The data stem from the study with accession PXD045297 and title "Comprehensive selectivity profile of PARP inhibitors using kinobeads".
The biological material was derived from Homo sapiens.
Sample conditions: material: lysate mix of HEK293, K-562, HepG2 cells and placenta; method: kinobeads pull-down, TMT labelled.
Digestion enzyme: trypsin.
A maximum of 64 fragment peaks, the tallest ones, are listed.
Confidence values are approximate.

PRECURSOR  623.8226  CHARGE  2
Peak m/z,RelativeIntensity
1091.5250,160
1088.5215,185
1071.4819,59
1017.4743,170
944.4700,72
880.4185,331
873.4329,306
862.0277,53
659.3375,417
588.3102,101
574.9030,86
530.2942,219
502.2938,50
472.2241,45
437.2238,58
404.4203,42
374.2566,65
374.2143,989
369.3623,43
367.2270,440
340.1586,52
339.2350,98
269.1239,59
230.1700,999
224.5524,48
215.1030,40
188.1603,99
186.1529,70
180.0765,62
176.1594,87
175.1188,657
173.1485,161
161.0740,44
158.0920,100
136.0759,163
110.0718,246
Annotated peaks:
- imm(H), 110.0718
- imm(Y), 136.0759
- y1-NH3, 158.0920
- y1, 175.1188
- int(VD), 215.1030
- tag ion, 230.1700
- a1, 339.2350
- b1, 367.2270
- y3, 374.2143
- b5++, 437.2238
- a2, 502.2938
- b2, 530.2942
- y5, 588.3102
- b3, 659.3375
- b5, 873.4329
- y7, 880.4185
- b6, 944.4700
First choice: [TMT6plex]-HYEVDAQR
Certainty: very high, 98%
Elemental formula: C51[13C]4H84N15[15N]O17
Monoisotopic mass: 1245.6305 Da
Intensity explained: 77%
Bond coverage: 6 of 7
From protein: Serine/threonine-protein kinase ULK3 (ULK3, Q6PHR2)
Position in protein: 319-326
Observed mass: 1245.631 Da
Residues whose order the peaks leave open: V4-D5